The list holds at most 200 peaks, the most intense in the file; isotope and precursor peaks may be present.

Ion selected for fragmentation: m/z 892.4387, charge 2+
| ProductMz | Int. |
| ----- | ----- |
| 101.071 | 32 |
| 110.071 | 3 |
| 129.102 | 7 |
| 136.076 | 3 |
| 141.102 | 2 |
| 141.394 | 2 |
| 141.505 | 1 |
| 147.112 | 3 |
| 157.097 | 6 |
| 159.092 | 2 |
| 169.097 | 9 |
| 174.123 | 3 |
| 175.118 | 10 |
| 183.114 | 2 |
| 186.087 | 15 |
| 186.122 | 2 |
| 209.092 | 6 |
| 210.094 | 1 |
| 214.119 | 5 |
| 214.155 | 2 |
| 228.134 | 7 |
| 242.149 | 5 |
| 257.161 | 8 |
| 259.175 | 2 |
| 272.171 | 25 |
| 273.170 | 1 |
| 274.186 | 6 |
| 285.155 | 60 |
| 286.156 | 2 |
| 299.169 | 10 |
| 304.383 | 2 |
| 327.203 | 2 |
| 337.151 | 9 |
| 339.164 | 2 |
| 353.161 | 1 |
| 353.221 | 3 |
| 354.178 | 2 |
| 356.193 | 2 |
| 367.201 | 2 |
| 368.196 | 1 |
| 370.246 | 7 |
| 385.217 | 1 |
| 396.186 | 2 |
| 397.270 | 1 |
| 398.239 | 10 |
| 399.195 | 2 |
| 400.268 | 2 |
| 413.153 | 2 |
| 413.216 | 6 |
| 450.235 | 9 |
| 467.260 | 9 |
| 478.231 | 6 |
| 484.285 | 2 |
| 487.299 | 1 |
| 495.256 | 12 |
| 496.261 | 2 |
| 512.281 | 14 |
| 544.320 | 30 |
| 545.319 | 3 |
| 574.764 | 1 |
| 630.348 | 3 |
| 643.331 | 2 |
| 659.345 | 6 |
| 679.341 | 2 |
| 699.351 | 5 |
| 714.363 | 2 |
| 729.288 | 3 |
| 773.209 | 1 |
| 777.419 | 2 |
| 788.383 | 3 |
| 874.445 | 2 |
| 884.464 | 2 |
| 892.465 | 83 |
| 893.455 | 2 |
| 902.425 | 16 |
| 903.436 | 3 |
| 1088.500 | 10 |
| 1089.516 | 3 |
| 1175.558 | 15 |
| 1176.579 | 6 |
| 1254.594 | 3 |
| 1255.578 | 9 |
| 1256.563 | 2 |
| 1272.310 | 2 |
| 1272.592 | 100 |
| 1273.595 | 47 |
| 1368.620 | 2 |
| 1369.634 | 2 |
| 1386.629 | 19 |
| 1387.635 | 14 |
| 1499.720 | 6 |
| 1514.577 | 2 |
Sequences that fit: unidentified
Measured neutral mass: 1782.863 Da

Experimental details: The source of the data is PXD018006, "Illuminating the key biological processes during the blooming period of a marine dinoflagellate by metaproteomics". Species: Prorocentrum donghaiense. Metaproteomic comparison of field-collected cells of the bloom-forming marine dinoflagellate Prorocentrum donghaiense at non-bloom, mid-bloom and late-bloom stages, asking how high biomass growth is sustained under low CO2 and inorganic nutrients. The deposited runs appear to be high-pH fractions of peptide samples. Experimental condition: material: cells (field phytoplankton); setting: coastal sea, dinoflagellate bloom area; extract: tryptic peptides, high-pH reversed-phase fraction. The peptides come from proteins digested with trypsin. The instrument was Q Exactive HF, and the fragmentation method was HCD.